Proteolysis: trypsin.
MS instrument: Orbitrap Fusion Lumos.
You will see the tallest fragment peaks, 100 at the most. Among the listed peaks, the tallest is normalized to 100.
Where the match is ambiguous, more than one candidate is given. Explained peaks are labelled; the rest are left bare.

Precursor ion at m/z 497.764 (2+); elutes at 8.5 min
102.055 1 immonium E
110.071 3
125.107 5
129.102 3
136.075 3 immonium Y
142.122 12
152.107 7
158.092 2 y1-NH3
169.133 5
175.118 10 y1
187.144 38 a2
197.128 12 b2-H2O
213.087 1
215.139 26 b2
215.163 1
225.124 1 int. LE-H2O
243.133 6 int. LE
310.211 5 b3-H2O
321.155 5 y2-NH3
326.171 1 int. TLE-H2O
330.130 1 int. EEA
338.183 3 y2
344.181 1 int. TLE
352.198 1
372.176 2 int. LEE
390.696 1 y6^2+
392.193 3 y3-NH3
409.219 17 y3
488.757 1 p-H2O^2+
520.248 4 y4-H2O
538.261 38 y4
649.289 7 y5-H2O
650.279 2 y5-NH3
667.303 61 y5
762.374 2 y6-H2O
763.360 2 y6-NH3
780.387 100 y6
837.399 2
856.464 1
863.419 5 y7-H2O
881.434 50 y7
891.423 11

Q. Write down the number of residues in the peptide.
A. Peptide length = 8 residues.

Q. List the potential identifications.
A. LTLEEAYR 99%

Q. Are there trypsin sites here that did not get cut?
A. The peptide contains none.